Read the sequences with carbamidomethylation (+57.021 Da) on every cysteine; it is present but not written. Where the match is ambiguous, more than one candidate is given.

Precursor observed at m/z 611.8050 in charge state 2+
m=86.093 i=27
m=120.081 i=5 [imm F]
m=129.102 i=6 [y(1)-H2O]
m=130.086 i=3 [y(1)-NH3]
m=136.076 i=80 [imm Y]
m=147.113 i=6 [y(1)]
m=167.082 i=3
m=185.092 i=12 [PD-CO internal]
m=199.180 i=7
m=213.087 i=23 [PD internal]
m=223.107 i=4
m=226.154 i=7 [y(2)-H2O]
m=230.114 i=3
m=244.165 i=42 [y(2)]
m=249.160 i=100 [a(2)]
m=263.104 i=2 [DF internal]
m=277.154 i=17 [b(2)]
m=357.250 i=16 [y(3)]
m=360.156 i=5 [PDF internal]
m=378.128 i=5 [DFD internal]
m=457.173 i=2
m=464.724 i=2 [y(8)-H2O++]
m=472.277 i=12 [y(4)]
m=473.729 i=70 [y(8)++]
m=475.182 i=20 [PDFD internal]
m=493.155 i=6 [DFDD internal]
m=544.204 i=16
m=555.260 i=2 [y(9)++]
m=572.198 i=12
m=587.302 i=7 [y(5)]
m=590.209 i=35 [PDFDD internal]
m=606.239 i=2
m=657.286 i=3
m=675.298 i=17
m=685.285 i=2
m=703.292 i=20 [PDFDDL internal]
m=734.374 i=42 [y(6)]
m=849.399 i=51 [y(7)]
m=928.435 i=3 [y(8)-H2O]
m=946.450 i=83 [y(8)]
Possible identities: {"LYPDFDDLPK": "99%"}
Modified residues: none
Molecular formula: C58H83N11O18
Precursor error: +3.0 ppm
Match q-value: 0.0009
Organism: Sordaria macrospora
Measured neutral mass: 1221.595 Da
Peptide ends: one end was not made by the enzyme

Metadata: Species: Sordaria macrospora. Experimental condition: strain: R19027 (wild type); genotype: wild type; genome: PRJNA391581; material: mycelium; time: 7 days; medium: BMM liquid medium; method: trypsin digestion, pH 8. Proteolysis: trypsin.